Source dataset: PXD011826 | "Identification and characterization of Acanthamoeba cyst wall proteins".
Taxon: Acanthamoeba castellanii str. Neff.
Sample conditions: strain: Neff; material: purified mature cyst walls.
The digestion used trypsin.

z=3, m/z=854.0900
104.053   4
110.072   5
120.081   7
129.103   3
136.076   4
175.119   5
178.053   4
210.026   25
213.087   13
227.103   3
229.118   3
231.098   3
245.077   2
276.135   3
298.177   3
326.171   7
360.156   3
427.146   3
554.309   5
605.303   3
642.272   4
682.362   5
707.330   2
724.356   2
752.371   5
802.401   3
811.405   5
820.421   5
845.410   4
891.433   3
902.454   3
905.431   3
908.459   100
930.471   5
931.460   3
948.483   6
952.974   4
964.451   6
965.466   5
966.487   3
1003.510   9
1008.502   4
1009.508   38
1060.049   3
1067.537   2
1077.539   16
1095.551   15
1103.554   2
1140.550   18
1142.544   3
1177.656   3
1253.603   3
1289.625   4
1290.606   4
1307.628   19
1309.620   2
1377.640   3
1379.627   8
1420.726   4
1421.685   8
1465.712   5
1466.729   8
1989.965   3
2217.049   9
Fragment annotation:
175.12: y1
554.31: y4
682.36: y5
811.41: y6
908.46: y7
1009.51: y8
1140.55: y9
1465.71: y12
231.10: b2
707.33: b6
820.42: b7
948.48: b8
1095.55: b9
1307.63: b11
1420.73: b12
891.43: y7-NH3
724.36: y12-H2O 2+
213.09: b2-H2O
326.17: b3-H2O
802.40: b7-H2O
930.47: b8-H2O
931.46: b8-NH3
1077.54: b9-H2O
1289.63: b11-H2O
1290.61: b11-NH3
227.10: internal PE
229.12: internal DI
276.14: internal QF
360.16: internal FPD
605.30: internal PEHIQ
752.37: internal PEHIQF
104.05: Imm-M
110.07: Imm-H
120.08: Imm-F
Ranked matches:
  ETLPEHIQFPDIMTPEQHLER	99%
Error: +2.1 ppm
Share of listed intensity explained: 69%
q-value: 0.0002
Protein: Uncharacterized protein (ACA1_290870, L8HI94)
Position in protein: 56-76
Taxon: Acanthamoeba castellanii
Order taken from the database: E1-T2, L3-H6, P10-D11, H18-E20